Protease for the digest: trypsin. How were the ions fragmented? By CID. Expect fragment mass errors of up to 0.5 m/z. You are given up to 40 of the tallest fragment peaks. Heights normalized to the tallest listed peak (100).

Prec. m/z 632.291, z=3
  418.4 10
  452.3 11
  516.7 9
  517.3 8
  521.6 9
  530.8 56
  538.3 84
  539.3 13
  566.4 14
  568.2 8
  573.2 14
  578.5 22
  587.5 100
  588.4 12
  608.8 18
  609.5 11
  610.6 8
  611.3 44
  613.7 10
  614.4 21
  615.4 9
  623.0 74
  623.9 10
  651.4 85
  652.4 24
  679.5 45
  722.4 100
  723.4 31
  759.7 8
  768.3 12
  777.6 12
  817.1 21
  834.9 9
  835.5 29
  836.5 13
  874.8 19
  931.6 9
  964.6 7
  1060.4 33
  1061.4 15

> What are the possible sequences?
M[Oxidation]DDDKFYELALPYMK
How sure: 0.99

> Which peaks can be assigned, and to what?
418.4 is y7^2, 530.8 is b8^2, 538.3 is y4, 539.3 is y4 isotope, 578.5 is b9-H2O^2, 587.5 is b9^2, 623.0 is b10^2, 651.4 is y5, 652.4 is y5 isotope, 679.5 is b11^2, 722.4 is y6, 723.4 is y6 isotope, 759.7 is y12^2, 768.3 is b6, 817.1 is y13^2, 835.5 is y7, 836.5 is y7 isotope, 874.8 is y14^2 or b14^2, 964.6 is y8, 1060.4 is b8, 1061.4 is b8 isotope

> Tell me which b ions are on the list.
b6, b8, b9, b10 and b11.

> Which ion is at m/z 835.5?
m/z 835.5, ion y7, the last 7 residues (LALPYMK), charge 1+.

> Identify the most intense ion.
It is y6 at m/z 722.4: the last 6 residues (ALPYMK), charge 1+.

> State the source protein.
Glutamate--tRNA ligase (gltX, A0A1M5WLZ5, Butyrivibrio fibrisolvens), residues 331 to 345.